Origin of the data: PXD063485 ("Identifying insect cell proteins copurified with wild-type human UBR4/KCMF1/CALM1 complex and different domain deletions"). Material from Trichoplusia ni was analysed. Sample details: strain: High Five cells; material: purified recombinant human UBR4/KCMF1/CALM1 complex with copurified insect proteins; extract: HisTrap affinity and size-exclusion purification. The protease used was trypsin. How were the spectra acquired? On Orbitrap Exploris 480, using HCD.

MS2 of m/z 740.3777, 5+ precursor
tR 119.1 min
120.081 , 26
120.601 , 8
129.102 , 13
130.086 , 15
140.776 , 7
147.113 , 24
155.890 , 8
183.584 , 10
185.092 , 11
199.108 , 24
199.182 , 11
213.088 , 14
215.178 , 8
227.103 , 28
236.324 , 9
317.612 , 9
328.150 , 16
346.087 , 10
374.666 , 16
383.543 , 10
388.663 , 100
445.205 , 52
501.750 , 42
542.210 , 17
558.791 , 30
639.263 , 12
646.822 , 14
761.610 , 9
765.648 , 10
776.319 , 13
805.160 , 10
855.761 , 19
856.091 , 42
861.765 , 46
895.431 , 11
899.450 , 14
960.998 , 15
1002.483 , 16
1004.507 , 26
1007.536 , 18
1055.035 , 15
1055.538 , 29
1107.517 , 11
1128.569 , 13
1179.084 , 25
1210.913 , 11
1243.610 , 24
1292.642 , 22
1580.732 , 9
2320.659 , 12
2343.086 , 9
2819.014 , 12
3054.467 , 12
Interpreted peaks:
147.113: y1 +K
1007.536: y8
960.998: y15^2
1004.507: y16^2 +S
1055.035: y17^2 +T
1128.569: y18^2 +F
1179.084: y19^2 +T
1243.610: y20^2 +E
861.765: y21^3 +P
899.450: y22^3 +L
213.088: b2 +PD
542.210: b5 +DDV
639.263: b6 +P
776.319: b7 +H
388.663: b7^2
445.205: b8^2 +L
1002.483: b9 +L
501.750: b9^2
129.102: y1-18
130.086: y1-17
185.092: a2
199.108: internal-PE-28
227.103: internal-PE
328.150: internal-PET
346.087: internal-DDD
120.081: immonium F
1055.538: y17^2+i
Peptide call: PDDDVPHLLLPETFTSYMFRSTKPNQNFFIK
Reliability: probable, 90%
PTMs: none; Calculated mass: 3696.8287 Da; Cleavages seen: 15 of 30; Source protein: TD and POZ domain-containing protein 5-like (LOC113494595, A0A7E5VKI1); Residues: 108-138; Organism: Trichoplusia ni; Observed mass: 3696.852 Da; Specificity: one end was not made by the enzyme; Stretches of unproven order: P1-D2, D3-V5, Y17-K23, P24-I30